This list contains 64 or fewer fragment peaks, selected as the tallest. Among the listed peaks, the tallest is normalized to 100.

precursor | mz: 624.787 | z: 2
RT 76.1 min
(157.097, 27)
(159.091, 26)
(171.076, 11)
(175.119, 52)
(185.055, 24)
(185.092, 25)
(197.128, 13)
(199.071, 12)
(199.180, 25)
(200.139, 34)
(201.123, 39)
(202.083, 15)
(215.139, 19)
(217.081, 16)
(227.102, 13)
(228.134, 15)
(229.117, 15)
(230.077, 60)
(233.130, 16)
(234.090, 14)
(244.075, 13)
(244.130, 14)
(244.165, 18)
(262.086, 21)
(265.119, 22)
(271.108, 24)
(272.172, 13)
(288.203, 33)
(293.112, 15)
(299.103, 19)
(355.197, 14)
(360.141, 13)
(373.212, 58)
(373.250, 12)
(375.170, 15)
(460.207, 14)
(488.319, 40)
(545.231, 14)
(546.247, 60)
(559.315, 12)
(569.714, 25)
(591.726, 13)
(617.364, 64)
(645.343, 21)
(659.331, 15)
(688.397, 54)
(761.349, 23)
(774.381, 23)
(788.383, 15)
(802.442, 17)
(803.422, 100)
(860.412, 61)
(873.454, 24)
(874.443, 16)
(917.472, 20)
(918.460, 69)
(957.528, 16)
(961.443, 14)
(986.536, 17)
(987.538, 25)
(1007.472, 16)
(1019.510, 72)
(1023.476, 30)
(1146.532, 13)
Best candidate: DNTDN[+0.9840]AESIIR
Probability: 98%
Competing matches: nothing close
Modifications: deamidation on N5; Elemental formula: C49H81N15O23; Monoisotopic mass: 1247.5630 Da; Intensity explained: 33%; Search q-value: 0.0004; Source protein: Flagellin (flaA, O67803); Observed mass: 1247.559 Da; Order taken from the database: D1-N2, S8-I9
Labelled peaks: y1 = 175.119, a2 = 202.083, b2 = 230.077, y2 = 288.203, y4 = 488.319, y5 = 617.364, y6 = 688.397, y7 = 803.422, y8 = 918.460, y9 = 1019.510

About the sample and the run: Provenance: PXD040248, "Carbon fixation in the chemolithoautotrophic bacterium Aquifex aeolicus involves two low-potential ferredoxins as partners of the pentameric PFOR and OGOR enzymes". Sample species: Aquifex aeolicus. Experimental condition: strain: VF5; material: cells; medium: SME mineral medium with thiosulfate under H2/CO2; time: late exponential phase; extract: total protein extract (5% SDS), S-Trap digestion. The proteins had been digested by trypsin. For these measurements the instrument was Q Exactive and fragmentation was done by HCD.